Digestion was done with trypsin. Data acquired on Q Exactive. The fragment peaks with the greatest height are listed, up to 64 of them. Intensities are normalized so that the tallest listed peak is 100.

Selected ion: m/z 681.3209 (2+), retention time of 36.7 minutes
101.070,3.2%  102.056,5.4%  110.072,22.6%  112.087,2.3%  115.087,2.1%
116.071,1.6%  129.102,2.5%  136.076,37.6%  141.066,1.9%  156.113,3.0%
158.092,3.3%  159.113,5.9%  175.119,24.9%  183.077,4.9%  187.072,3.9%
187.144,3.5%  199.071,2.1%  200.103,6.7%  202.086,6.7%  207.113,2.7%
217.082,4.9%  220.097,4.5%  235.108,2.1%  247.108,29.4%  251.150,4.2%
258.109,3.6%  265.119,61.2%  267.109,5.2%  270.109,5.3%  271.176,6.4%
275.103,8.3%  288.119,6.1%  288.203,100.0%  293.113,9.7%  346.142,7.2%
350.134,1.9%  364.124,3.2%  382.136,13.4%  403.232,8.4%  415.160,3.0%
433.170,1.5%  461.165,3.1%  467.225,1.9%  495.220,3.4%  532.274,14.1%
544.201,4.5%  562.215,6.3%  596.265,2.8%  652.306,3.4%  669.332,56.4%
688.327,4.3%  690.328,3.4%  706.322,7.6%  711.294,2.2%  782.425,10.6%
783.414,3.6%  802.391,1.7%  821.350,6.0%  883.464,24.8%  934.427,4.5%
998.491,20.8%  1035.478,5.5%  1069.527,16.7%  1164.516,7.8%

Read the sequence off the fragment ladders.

Neutral precursor mass: 1360.627 Da, from m/z 681.3209 at charge 2+.

y ions read from the C-terminal end; the starting point is water plus a proton (19.018):
y1 175.119: +156.101 = R
y2 288.203: +113.084 = L/I
y3 403.232: +115.029 = D
y4 532.274: +129.042 = E
y5 669.332: +137.058 = H
y7 883.464: +214.132 = a gap that may be L/I + T (this step gives no order)
y8 998.491: +115.027 = D
y9 1069.527: +71.036 = A
The last y ion falls 292.11 short of MH+, which corresponds to a gap that may be E + Y (this step gives no order)

Partial sequence: [gap 292.11]AD[gap 214.132]HEDLR. L = Leu or Ile.

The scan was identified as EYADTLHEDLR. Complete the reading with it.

- EY: calculated 292.106, observed 292.11
- TL: calculated 214.132, observed 214.132
Peptide mass: 1360.626 Da (calculated).

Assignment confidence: 0.99
Fragment assignments:
m/z 175.119: y1 +R
m/z 288.203: y2 +L
m/z 403.232: y3 +D
m/z 532.274: y4 +E
m/z 669.332: y5 +H
m/z 883.464: y7 +TL
m/z 998.491: y8 +D
m/z 1069.527: y9 +A
m/z 293.113: b2 +EY
m/z 158.092: y1-NH3
m/z 271.176: y2-NH3
m/z 652.306: y5-NH3
m/z 275.103: b2-H2O
m/z 346.142: b3-H2O
m/z 461.165: b4-H2O
m/z 562.215: b5-H2O
m/z 102.056: a1
m/z 265.119: a2
m/z 187.072: int. AD
m/z 199.071: int. DT-H2O
m/z 207.113: int. YA-CO
m/z 217.082: int. DT
m/z 235.108: int. YA
m/z 251.150: int. LH
m/z 267.109: int. HE
m/z 270.109: int. ADT-H2O
m/z 288.119: int. ADT
m/z 350.134: int. YAD
m/z 364.124: int. HED-H2O
m/z 382.136: int. HED
m/z 467.225: int. DTLH
m/z 495.220: int. LHED
m/z 110.072: imm. H
m/z 112.087: imm. R-NH3
m/z 136.076: imm. Y